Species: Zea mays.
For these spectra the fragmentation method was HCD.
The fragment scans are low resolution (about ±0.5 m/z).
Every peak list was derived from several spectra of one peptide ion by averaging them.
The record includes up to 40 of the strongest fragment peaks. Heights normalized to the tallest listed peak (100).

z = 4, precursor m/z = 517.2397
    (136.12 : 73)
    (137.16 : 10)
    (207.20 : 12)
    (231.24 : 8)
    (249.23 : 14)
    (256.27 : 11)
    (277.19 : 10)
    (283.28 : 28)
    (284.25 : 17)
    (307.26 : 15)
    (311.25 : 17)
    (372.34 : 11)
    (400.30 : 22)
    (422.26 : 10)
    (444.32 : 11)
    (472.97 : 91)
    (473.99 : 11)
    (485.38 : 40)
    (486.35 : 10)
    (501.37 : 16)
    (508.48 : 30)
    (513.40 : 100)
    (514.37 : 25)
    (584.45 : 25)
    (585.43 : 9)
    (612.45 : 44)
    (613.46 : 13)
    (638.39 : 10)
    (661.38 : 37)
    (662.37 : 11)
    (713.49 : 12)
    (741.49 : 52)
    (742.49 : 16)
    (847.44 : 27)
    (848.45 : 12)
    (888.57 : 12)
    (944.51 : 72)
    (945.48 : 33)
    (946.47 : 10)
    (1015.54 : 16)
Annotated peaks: 307.26 y2, 444.32 y3, 501.37 y4, 661.38 y5, 847.44 y6, 944.51 y7, 472.97 y7++, 1015.54 y8, 508.48 y8++, 400.30 b4, 513.40 b5, 612.45 b6, 741.49 b7, 888.57 b8, 311.25 b3-H2O, 372.34 a4, 584.45 a6, 713.49 a7, 485.38 a5 or y11+++, 136.12 imm Y, 514.37 b5 13C, 613.46 b6 13C, 662.37 y5 13C, 742.49 b7 13C, 848.45 y6 13C, 945.48 y7 13C
Candidate sequences:
1. DRGALVEFYAPWC[+57.0215]GHC[+57.0215]K, probability 99%
Monoisotopic mass: 2064.9298 Da; Bonds covered: 12 of 16